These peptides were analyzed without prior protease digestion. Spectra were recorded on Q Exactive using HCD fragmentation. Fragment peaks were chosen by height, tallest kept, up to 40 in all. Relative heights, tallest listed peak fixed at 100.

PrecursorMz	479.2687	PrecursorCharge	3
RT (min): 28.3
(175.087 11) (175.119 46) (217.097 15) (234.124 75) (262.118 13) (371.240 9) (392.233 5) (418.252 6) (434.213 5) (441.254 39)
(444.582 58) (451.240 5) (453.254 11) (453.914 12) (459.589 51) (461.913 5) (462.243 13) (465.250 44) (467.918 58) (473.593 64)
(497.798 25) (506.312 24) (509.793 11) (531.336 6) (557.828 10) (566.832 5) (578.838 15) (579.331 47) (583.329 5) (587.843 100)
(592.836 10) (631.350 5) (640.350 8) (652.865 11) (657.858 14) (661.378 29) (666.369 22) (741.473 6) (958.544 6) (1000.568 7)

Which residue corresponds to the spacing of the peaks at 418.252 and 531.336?
Gap 113.084: leucine or isoleucine (L/I), residue mass 113.084.

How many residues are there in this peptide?
11 amino acid residues.

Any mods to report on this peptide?
No, none to report.

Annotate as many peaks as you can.
  175.119 y1
  418.252 y3
  531.336 y4
  741.473 y6
  371.240 y6++
  506.312 y8++
  587.843 y9++
  392.233 y9+++
  661.378 y10++
  441.254 y10+++
  262.118 b2
  497.798 y8-NH3++
  578.838 y9-H2O++
  579.331 y9-NH3++
  652.865 y10-NH3++
  234.124 a2
  473.593 precursor-NH3+++
  434.213 internal YNR

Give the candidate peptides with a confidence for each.
NFYNRPILSRR (prob. 0.99)